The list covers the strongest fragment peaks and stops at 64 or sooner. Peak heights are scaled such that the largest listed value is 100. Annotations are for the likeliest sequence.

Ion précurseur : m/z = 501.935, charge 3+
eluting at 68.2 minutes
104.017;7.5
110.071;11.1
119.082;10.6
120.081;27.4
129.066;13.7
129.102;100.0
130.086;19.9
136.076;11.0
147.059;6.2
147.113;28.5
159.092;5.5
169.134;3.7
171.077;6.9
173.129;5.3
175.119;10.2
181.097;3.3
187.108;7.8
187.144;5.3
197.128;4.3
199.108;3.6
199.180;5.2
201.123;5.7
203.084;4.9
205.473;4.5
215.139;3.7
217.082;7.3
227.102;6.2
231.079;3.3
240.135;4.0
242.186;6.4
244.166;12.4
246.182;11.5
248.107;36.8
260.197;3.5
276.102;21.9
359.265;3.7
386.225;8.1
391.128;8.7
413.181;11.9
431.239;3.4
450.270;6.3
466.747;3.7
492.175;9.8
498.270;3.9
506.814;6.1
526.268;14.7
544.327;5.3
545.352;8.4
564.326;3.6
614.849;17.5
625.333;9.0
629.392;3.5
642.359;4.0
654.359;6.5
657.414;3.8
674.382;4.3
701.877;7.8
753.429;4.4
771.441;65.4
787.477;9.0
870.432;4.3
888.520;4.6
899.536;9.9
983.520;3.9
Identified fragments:
129.102,y1-H2O
771.441,y6
248.107,a2
147.113,y1
276.102,b2
130.086,y1-NH3
614.849,y10^2+
526.268,internal-PEWL
413.181,internal-PEW
246.182,y2
899.536,y7
492.175,b4
625.333,internal-PEWLV
391.128,internal-C(+71.04)TD
545.352,y4
386.225,y6^2+
701.877,y11^2+
217.082,internal-TD
242.186,internal-IK
450.270,y7^2+
227.102,internal-PE
506.814,y8^2+
159.092,imm W
753.429,y6-H2O
674.382,y5
359.265,y3
199.108,internal-PE-CO
564.326,y9^2+
Rank 1: TC(+71.04)TDIKPEWLVK
ID confidence: 99%
Not ruled out: n/a
Modifications: propionamide on C2 | Calculated mass: 1502.7803 Da | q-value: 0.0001 | Source protein: ATP-dependent RNA helicase DHX15 (DHX15, O43143) | Organism: Homo sapiens | Measured neutral mass: 1502.783 Da | Residues whose order the peaks leave open: none

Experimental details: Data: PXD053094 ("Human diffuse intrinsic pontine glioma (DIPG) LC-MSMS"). The sample was taken from Homo sapiens. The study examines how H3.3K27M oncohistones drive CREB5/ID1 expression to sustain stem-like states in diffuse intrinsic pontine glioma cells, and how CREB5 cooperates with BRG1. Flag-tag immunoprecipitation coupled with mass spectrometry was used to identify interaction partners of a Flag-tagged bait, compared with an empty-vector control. The sample was digested using trypsin. Data were collected with HCD fragmentation on Q Exactive HF.